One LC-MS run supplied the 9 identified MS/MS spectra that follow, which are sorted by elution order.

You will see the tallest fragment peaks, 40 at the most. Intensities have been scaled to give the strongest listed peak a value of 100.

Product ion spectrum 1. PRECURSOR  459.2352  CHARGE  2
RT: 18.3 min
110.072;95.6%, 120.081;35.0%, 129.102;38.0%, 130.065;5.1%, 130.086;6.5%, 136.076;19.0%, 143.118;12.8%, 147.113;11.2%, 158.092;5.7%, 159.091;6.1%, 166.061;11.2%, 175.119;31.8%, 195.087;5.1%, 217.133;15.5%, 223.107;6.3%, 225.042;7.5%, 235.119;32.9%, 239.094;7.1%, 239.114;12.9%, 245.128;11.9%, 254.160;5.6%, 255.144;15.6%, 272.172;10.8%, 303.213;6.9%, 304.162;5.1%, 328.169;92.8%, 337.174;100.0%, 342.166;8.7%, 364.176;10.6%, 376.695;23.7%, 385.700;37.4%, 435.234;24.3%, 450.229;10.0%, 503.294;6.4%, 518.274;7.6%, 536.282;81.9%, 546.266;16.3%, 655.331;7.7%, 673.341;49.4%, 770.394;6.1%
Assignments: y1 (175.12) | y2 (272.17) | y3 (435.23) | y4 (536.28) | y5 (673.34) | y5²⁺ (337.17) | y6 (770.39) | y6²⁺ (385.70) | b2 (245.13) | y1-NH3 (158.09) | y2-H2O (254.16) | y2-NH3 (255.14) | y4-H2O (518.27) | y5-H2O (655.33) | y5-H2O²⁺ (328.17) | y6-H2O²⁺ (376.70) | b3-H2O (364.18) | a2 (217.13) | precursor-H2O²⁺ (450.23) | int. PH (235.12) | int. HT (239.11) | imm(H) (110.07) | imm(F) (120.08) | imm(Y) (136.08)
Proposed peptides:
1. FPHTYPR | 99%
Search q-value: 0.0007

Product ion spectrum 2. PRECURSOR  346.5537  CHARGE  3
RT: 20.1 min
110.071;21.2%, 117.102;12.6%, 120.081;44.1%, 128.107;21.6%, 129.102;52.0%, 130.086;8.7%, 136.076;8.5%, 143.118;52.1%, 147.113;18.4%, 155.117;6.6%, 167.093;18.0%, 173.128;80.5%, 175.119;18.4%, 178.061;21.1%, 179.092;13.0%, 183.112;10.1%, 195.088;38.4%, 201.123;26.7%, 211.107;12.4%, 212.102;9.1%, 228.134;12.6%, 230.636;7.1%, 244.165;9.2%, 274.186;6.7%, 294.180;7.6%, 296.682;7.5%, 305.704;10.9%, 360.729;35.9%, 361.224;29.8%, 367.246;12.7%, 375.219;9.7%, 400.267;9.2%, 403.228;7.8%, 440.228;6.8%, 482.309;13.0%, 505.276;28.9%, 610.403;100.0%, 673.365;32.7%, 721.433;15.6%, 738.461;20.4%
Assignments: y1 (147.11) | y2 (244.17) | y3 (400.27) | y5 (610.40) | y5²⁺ (305.70) | y6 (738.46) | b2 (201.12) | y1-H2O (129.10) | y1-NH3 (130.09) | y6-NH3 (721.43) | y6-NH3²⁺ (361.22) | b2-H2O (183.11) | a2 (173.13) | int. PIR (367.25)
Proposed peptides:
1. VTVQPIRPK | 99%
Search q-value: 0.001

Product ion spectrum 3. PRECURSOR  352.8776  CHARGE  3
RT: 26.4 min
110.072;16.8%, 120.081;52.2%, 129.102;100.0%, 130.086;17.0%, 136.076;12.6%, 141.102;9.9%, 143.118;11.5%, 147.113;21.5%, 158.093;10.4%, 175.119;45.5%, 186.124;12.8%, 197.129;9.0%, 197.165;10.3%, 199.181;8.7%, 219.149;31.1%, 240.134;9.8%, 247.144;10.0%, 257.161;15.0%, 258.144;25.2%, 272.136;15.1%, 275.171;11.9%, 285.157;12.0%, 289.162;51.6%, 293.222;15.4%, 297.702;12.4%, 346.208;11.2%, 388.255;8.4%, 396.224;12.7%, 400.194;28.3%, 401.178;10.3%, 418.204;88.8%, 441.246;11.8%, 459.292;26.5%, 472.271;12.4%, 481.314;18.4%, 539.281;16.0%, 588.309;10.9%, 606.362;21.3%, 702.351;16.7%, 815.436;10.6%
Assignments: y1 (175.12) | y2 (289.16) | y3 (418.20) | y5 (588.31) | y6 (702.35) | y7 (815.44) | y8²⁺ (472.27) | y1-NH3 (158.09) | y2-NH3 (272.14) | y3-H2O (400.19) | y3-NH3 (401.18) | int. LNG (285.16)
Proposed peptides:
1. IKLNGLENR | 99%
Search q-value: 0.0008

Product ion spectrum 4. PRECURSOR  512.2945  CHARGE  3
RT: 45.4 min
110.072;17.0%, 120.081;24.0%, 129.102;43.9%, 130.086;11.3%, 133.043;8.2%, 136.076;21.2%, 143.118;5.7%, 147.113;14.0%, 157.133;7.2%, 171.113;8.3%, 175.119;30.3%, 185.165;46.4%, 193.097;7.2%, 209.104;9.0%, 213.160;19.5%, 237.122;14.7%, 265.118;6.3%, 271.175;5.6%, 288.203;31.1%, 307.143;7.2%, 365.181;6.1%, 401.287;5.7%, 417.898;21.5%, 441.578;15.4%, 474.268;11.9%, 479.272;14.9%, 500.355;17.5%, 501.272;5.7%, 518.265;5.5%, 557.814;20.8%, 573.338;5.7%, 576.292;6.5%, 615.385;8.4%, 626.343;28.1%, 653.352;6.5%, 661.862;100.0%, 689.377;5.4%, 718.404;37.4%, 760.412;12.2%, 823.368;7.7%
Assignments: y1 (175.12) | y2 (288.20) | y3 (401.29) | y4 (500.36) | y5 (615.39) | y8²⁺ (501.27) | y9²⁺ (557.81) | y10²⁺ (626.34) | y10³⁺ (417.90) | y11²⁺ (661.86) | y11³⁺ (441.58) | y12²⁺ (718.40) | y12³⁺ (479.27) | b2 (213.16) | b9²⁺ (518.27) | y2-NH3 (271.18) | y11-NH3²⁺ (653.35) | a2 (185.17) | int. AH (209.10) | imm(H) (110.07)
Proposed peptides:
1. VLAHIRDDDVIIR | 99%
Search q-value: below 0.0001

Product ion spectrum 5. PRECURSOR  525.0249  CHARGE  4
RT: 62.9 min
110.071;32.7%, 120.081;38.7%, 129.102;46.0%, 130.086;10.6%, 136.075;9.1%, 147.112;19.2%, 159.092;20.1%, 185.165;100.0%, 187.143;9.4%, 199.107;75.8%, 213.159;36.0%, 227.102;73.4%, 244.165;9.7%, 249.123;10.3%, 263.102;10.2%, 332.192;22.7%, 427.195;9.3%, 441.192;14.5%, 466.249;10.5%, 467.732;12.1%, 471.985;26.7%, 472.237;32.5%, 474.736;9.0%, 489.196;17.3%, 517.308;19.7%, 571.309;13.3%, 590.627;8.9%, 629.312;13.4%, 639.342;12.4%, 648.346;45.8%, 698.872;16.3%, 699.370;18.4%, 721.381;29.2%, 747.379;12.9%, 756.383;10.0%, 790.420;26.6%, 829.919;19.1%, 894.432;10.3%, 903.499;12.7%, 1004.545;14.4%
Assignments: y1 (147.11) | y3 (332.19) | y5 (517.31) | y7 (790.42) | y8 (903.50) | y9 (1004.55) | y10²⁺ (571.31) | y12²⁺ (648.35) | y13²⁺ (698.87) | y13³⁺ (466.25) | y14²⁺ (756.38) | y15²⁺ (829.92) | y16²⁺ (894.43) | y17⁴⁺ (471.99) | b2 (213.16) | y1-H2O (129.10) | y1-NH3 (130.09) | y12-H2O²⁺ (639.34) | y14-H2O²⁺ (747.38) | a2 (185.17) | int. TP (199.11) | int. PE (227.10) | int. FD (263.10) | int. PEFD (489.20) | imm(H) (110.07) | imm(F) (120.08) | imm(W) (159.09) | y17⁴⁺+i (472.24) | y13²⁺+i (699.37)
Proposed peptides:
1. VLPEFDTPGHTLSWGKGQK | 99%
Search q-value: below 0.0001

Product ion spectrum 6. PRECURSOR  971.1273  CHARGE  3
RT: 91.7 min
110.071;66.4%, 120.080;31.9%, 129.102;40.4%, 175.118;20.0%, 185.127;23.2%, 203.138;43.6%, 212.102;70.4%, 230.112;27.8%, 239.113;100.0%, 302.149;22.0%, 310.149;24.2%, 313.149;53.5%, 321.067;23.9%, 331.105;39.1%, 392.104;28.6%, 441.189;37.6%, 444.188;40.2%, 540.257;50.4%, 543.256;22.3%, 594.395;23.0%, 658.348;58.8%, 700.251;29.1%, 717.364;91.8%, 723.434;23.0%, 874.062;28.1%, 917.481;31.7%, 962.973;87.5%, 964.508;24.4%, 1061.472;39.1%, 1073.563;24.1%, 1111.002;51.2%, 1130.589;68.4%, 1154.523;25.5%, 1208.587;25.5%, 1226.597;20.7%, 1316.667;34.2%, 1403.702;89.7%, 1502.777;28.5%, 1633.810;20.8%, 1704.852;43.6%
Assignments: y2 (203.14) | b2 (321.07) | b3 (392.10) | b12²⁺ (700.25) | b19²⁺ (1061.47) | b20²⁺ (1111.00) | b21²⁺ (1154.52) | y2-H2O (185.13) | imm(F) (120.08)
Proposed peptides:
1. C[Carbamidomethyl]C[Carbamidomethyl]AADDKEAC[Carbamidomethyl]FAVEGPKLVVSTQTALA | 90%
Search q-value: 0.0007

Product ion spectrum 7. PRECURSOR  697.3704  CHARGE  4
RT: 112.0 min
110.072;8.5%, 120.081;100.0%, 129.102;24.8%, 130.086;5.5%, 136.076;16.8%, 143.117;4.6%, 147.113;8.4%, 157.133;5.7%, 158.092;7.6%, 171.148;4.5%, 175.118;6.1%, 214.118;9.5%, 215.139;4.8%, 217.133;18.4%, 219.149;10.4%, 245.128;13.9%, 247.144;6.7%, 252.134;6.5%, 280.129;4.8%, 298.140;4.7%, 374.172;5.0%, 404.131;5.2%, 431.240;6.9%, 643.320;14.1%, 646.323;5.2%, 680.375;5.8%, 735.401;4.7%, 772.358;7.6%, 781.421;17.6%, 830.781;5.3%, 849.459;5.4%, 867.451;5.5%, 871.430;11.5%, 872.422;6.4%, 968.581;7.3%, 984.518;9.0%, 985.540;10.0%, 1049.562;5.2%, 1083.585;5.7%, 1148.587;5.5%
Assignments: y1 (147.11) | y3 (431.24) | y5 (643.32) | y6 (772.36) | y7 (871.43) | y8 (984.52) | y9 (1083.59) | y18²⁺ (1049.56) | y20³⁺ (781.42) | b3 (298.14) | y1-H2O (129.10) | y1-NH3 (130.09) | b3-H2O (280.13) | int. FP-CO (217.13) | int. VF-CO (219.15) | int. FP (245.13) | int. VF (247.14) | int. PFE (374.17) | int. PFESGK (646.32) | imm(H) (110.07) | imm(F) (120.08)
Proposed peptides:
1. [Gln->pyro-Glu]-QSVFPFESGKPFKIQVLVEPDHFK | 90%
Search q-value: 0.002

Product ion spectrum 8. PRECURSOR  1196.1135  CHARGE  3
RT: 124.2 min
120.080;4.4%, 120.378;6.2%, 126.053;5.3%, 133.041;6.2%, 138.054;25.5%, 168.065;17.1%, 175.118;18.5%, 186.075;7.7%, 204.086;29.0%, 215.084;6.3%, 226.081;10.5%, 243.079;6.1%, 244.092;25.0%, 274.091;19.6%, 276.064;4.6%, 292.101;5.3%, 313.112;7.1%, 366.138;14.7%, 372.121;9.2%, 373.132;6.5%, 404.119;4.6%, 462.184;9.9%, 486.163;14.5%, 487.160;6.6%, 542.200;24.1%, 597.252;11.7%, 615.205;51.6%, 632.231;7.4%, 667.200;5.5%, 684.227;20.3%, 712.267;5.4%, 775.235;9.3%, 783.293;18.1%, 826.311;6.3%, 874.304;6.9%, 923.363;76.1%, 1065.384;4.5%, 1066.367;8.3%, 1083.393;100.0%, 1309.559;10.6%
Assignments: y1 (175.12) | y5 (712.27) | y6 (826.31) | y7 (923.36) | y7²⁺ (462.18) | y8 (1083.39) | y8²⁺ (542.20) | y10 (1309.56) | b5 (632.23) | y8-H2O (1065.38) | y8-NH3 (1066.37) | b4-NH3 (486.16) | b5-NH3 (615.21) | b6-NH3 (775.24) | b7-NH3 (874.30) | a1 (133.04) | int. EN-H2O (226.08) | int. EN (244.09) | int. C[Carbamidomethyl]D (276.06) | int. ENE (373.13) | int. NEC[Carbamidomethyl] (404.12) | int. C[Carbamidomethyl]PND (487.16) | imm(F) (120.08)
Proposed peptides:
1. C[Carbamidomethyl]VENEC[Carbamidomethyl]VC[Carbamidomethyl]DEGFTGEDC[Carbamidomethyl]SELIC[Carbamidomethyl]PNDC[Carbamidomethyl]FDR | 90%
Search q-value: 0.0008

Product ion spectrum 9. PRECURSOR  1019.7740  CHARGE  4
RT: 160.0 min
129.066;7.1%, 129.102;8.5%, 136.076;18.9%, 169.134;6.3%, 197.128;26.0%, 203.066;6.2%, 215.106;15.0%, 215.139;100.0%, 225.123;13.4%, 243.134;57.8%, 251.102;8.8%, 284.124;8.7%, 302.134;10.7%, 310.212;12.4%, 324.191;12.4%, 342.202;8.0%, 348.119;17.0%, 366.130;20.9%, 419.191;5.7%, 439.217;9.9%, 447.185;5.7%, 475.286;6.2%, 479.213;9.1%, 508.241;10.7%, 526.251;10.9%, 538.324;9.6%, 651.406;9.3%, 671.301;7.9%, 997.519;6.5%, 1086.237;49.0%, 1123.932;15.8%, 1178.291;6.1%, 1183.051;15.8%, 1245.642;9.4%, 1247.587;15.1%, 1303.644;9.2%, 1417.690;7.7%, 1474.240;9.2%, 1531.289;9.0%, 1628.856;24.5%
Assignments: y4 (475.29) | y21²⁺ (1183.05) | y23²⁺ (1303.64) | y25²⁺ (1417.69) | y26²⁺ (1474.24) | y29²⁺ (1628.86) | y29³⁺ (1086.24) | y30³⁺ (1123.93) | y31³⁺ (1178.29) | y33³⁺ (1245.64) | b2 (243.13) | b3 (342.20) | y1-H2O (129.10) | b2-H2O (225.12) | b3-H2O (324.19) | b4-H2O (439.22) | b5-H2O (526.25) | a2 (215.14) | int. PV-CO (169.13) | int. PV (197.13) | int. DS (203.07) | int. SY (251.10) | int. PGE (284.12) | int. VDS (302.13) | int. LPV (310.21) | int. DSY-H2O (348.12) | int. DSY (366.13) | int. DSYL (479.21) | int. PVILD (538.32) | int. PVILDI (651.41) | imm(Y) (136.08)
Proposed peptides:
1. EIVDSYLPVILDIIKGEMSRPGEVC[Carbamidomethyl]SALNLC[Carbamidomethyl]ESLQK | 90%
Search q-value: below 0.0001

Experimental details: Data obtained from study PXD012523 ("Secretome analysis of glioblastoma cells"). Origin (species): Homo sapiens. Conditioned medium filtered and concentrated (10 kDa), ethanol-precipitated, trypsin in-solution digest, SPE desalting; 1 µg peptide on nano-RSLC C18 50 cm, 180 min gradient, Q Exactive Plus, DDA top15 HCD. Experimental condition: strain: LN308 glioblastoma cell line; material: conditioned medium (secretome); medium: serum-free DMEM; extract: ethanol-precipitated proteins, tryptic digest. enzyme=trypsin. Fragment ions were generated by HCD.